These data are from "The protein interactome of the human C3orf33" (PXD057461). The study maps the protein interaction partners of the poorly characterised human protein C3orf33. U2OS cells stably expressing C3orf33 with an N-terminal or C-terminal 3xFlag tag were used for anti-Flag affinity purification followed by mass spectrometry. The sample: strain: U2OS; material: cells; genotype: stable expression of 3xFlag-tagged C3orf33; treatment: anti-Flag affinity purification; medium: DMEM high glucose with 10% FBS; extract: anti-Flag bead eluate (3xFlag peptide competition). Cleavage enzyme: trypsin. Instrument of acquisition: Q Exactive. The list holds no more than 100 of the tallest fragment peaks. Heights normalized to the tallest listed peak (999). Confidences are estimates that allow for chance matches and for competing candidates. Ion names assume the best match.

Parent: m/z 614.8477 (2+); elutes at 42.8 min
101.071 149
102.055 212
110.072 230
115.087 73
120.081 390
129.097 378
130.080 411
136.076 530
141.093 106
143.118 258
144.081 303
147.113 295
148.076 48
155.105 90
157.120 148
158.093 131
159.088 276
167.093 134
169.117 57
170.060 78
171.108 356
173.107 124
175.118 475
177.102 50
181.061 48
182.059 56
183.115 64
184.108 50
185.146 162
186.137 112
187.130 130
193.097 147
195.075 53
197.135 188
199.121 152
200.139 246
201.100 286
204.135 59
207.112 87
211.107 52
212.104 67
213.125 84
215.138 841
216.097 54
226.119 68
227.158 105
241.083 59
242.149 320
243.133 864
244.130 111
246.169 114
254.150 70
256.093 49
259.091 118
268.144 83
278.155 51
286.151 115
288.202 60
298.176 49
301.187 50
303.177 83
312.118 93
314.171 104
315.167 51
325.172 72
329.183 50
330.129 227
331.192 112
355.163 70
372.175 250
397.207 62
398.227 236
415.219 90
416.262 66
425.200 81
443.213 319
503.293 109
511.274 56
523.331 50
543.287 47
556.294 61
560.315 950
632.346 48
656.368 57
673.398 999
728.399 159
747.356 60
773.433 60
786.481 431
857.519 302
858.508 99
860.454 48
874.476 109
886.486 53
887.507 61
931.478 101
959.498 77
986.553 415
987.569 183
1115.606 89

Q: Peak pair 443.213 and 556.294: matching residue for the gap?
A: Here the gap is 113.081, a match for leucine or isoleucine (L/I) with its residue mass of 113.084.

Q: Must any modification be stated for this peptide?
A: No, none to report.

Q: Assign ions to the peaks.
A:
m/z 175.118: y1
m/z 303.177: y3
m/z 416.262: y4
m/z 503.293: y5
m/z 560.315: y6
m/z 673.398: y7
m/z 786.481: y8
m/z 857.519: y9
m/z 986.553: y10
m/z 1115.606: y11
m/z 243.133: b2
m/z 372.175: b3
m/z 443.213: b4
m/z 556.294: b5
m/z 158.093: y1-NH3
m/z 286.151: y3-NH3
m/z 543.287: y6-NH3
m/z 656.368: y7-NH3
m/z 425.200: b4-H2O
m/z 215.138: a2
m/z 415.219: a4
m/z 242.149: internal IGA
m/z 312.118: internal EEA-H2O
m/z 314.171: internal EAI
m/z 315.167: internal GSIG
m/z 329.183: internal SIGA
m/z 330.129: internal EEA
m/z 102.055: imm E

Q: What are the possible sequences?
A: LEEAILGSIGAR
How sure: confident, 99%
Not ruled out: nothing close

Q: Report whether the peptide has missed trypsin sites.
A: There are none.

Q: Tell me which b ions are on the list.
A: b2, b3, b4 and b5.

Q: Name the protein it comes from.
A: Dedicator of cytokinesis protein 7 (DOCK7, Q96N67), residues 1396 to 1407.

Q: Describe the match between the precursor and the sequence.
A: With a calculated m/z of 614.8484, the error comes to -1.2 ppm.